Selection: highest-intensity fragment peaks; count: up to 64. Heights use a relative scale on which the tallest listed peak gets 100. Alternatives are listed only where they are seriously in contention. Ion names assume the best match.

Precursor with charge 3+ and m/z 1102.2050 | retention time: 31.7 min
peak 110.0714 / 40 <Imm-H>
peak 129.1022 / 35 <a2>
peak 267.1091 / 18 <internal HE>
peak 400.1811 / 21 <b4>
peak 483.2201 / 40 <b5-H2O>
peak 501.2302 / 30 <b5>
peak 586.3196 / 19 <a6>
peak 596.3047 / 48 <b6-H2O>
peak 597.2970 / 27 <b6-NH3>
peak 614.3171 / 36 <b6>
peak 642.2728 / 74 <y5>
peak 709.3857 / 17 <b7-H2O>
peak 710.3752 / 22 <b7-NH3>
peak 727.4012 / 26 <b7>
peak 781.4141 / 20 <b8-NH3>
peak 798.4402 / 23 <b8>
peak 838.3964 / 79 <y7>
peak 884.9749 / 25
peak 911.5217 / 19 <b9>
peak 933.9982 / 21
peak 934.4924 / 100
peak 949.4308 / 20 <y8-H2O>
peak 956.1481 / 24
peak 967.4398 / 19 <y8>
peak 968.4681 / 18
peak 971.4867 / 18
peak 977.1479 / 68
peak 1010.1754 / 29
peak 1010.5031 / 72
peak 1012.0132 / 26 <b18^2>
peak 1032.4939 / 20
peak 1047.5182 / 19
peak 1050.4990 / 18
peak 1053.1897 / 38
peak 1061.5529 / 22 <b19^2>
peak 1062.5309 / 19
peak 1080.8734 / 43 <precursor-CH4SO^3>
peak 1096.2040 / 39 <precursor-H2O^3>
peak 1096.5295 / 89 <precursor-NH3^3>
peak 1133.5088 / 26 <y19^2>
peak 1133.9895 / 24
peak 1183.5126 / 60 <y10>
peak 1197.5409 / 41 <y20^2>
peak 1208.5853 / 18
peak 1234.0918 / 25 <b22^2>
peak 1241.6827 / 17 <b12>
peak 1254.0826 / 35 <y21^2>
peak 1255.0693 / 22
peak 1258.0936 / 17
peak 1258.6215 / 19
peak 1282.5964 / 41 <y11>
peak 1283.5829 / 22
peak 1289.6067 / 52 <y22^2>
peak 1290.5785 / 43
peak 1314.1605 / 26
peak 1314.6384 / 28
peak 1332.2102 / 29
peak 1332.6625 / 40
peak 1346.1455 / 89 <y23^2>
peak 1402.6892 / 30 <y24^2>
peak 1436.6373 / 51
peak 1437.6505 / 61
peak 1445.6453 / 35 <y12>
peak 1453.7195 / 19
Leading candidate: VGENTILAIKSDVEM(+15.99)DKYVSEEPVHEVEE
Reliability: near certain
Modifications: oxidation on M15; Calculated monoisotopic mass: 3303.5704 Da; Explained intensity: 59%; Backbone bonds with an ion: 14 of 28; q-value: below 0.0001; Protein's organism: Methanococcus maripaludis

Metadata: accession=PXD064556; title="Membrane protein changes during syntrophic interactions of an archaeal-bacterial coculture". The study covers Nitratidesulfovibrio vulgaris str. Hildenborough and Methanococcus maripaludis S2. Experimental condition: treatment: monoculture; material: whole cells; medium: CCMA medium, anaerobic, 37 °C; time: stationary phase. Proteins were cut into peptides with trypsin. Spectra were acquired by HCD fragmentation; the instrument was Orbitrap Exploris 480.